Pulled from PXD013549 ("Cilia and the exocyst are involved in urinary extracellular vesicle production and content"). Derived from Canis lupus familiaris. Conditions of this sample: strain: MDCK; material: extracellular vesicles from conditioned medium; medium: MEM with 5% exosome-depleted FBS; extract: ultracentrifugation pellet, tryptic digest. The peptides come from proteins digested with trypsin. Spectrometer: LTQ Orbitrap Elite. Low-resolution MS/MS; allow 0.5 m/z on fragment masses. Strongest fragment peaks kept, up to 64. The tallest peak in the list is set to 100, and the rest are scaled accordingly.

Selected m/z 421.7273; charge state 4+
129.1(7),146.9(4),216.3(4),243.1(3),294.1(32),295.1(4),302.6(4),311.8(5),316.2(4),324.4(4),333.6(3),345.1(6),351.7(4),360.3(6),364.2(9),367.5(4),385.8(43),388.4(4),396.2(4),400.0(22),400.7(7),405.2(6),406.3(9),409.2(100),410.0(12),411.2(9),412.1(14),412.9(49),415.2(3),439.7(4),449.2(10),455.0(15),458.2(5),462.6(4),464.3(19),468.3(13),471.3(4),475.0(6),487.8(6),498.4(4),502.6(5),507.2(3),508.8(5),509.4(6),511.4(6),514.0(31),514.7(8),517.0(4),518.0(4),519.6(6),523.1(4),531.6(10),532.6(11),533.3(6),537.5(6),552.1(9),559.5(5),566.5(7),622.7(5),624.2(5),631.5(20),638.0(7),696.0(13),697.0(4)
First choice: SGHKPDNIKGNLEFK (confident)
Mods: none
Molecular formula: C74H118N22O23
Monoisotopic mass: 1682.8740 Da
Precursor mass error: +3.6 ppm
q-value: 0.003
Order not shown by the fragments: S1-G2, K4-D6, N7-L12, F14-K15
Ion assignments:
129.1(7) "?",146.9(4) "?",216.3(4) "?",243.1(3) "?",294.1(32) "y2",295.1(4) "?",302.6(4) "?",311.8(5) "?",316.2(4) "?",324.4(4) "?",333.6(3) "?",345.1(6) "?",351.7(4) "?",360.3(6) "?",364.2(9) "?",367.5(4) "?",385.8(43) "?",388.4(4) "?",396.2(4) "?",400.0(22) "?",400.7(7) "?",405.2(6) "?",406.3(9) "y3-NH3",409.2(100) "y7-H2O++",410.0(12) "?",411.2(9) "?",412.1(14) "?",412.9(49) "?",415.2(3) "?",439.7(4) "?",449.2(10) "?",455.0(15) "?",458.2(5) "?",462.6(4) "?",464.3(19) "b13+++",468.3(13) "y12+++",471.3(4) "?",475.0(6) "?",487.8(6) "?",498.4(4) "?",502.6(5) "?",507.2(3) "?",508.8(5) "?",509.4(6) "?",511.4(6) "?",514.0(31) "y13+++",514.7(8) "?",517.0(4) "?",518.0(4) "?",519.6(6) "?",523.1(4) "?",531.6(10) "y9++",532.6(11) "?",533.3(6) "?",537.5(6) "?",552.1(9) "?",559.5(5) "?",566.5(7) "?",622.7(5) "?",624.2(5) "?",631.5(20) "b12++",638.0(7) "?",696.0(13) "b13++",697.0(4) "?"